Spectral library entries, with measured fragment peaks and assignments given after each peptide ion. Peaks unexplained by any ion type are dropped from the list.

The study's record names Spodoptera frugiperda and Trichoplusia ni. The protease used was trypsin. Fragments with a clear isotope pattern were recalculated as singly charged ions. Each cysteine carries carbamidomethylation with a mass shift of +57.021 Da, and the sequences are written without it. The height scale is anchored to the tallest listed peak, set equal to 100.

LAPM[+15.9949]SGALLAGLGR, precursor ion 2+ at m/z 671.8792
185.129|4 (b2)
245.096|8 (int(PM[+15.9949]))
332.126|6 (int(PM[+15.9949]S))
402.246|5 (y4)
473.286|8 (y5)
586.371|13 (y6)
827.516|7 (y9)
914.542|42 (y10)
1061.591|7 (y11)
1094.644|5 (y12-CH4SO)
1158.634|100 (y12)
Probability: 99%

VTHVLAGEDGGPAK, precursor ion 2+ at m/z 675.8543
147.112|3 (y1)
173.129|3 (a2)
209.140|10 (int(HV-CO))
237.134|16 (int(HV))
239.114|3 (int(TH))
315.202|9 (y3)
320.171|11 (b3-H2O)
338.182|51 (b3)
372.225|3 (y4)
409.256|4 (a4)
429.246|15 (y5)
437.253|22 (b4)
544.272|5 (y6)
550.334|3 (b5)
626.320|11 (y13++)
730.335|16 (y8)
801.374|43 (y9)
914.458|100 (y10)
1013.530|48 (y11)
1036.498|4 (b11)
1150.583|44 (y12)
Probability: 99%

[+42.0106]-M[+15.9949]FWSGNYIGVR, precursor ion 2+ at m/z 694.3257
120.081|16 (immonium F)
136.076|4 (immonium Y)
159.092|6 (immonium W)
175.119|8 (y1)
190.054|48 (b1)
331.209|7 (y3)
337.122|12 (b2)
778.425|27 (y7)
865.451|100 (y8)
1051.535|25 (y9)
1198.600|43 (y10)
Probability: 99%

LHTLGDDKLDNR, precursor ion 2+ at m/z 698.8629
223.156|27 (a2)
251.151|73 (b2)
289.163|36 (y2)
352.196|17 (b3)
627.360|9 (y5-H2O)
642.323|11 (y11++)
645.373|27 (y5)
932.452|37 (y8)
1045.530|45 (y9)
1146.580|100 (y10)
Probability: 99%

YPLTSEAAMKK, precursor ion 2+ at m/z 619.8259
129.102|26 (y1-H2O)
130.087|6 (y1-NH3)
136.076|22 (immonium Y)
147.113|11 (y1)
183.149|18 (int(PL-CO))
211.144|13 (int(PL))
233.128|22 (a2)
261.124|18 (b2)
275.209|5 (y2)
475.259|4 (b4)
529.288|6 (y10-H2O++)
548.325|5 (y5)
764.403|25 (y7)
865.449|82 (y8)
978.533|55 (y9)
1075.582|100 (y10)
Probability: 99%